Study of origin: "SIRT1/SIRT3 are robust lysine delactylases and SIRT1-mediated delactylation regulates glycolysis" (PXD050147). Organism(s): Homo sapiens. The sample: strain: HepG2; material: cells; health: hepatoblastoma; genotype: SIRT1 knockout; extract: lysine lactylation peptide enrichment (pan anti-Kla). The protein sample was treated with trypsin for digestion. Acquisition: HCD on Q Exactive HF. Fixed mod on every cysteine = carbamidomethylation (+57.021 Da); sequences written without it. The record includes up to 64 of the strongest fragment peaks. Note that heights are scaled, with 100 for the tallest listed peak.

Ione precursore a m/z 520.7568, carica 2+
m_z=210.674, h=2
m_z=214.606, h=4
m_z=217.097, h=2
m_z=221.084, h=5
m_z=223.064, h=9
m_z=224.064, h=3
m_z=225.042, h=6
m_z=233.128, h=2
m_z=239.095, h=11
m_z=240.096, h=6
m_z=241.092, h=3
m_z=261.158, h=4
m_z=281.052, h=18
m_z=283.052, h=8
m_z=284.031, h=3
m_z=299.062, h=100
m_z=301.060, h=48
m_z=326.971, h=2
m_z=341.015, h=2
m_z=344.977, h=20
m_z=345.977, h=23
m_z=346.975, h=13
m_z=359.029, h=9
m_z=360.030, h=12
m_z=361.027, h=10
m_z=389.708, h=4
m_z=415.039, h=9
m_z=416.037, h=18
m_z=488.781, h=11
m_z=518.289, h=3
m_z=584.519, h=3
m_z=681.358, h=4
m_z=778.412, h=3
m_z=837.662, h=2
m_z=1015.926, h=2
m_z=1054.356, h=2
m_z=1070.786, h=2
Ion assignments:
y2 +NK: 261.158
y4 +GK[Lactyl]: 518.289
y5 +Y: 681.358
y6 +P: 778.412
y6^2: 389.708
Potential peptides: {"FDPYGK[Lactyl]NK": "40%"}
Precursor neutral mass: 1039.499 Da